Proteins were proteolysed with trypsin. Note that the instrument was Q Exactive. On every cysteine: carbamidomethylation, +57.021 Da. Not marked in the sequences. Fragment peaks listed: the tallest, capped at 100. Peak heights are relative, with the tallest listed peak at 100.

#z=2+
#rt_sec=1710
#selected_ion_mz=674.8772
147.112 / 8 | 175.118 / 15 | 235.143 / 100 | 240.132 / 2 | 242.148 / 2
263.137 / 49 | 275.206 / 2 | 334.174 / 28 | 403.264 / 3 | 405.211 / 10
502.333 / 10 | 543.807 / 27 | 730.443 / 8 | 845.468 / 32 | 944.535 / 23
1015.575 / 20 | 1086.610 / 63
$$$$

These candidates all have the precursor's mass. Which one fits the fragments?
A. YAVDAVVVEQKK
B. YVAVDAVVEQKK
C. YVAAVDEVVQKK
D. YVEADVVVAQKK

C, sequence YVAAVDEVVQKK.

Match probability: 99%
Fragment assignments:
147.112	y(1)
275.206	y(2)
403.264	y(3)
502.333	y(4)
730.443	y(6)
845.468	y(7)
944.535	y(8)
1015.575	y(9)
1086.610	y(10)
543.807	y(10)++
263.137	b(2)
334.174	b(3)
405.211	b(4)
235.143	a(2)
242.148	internal VAA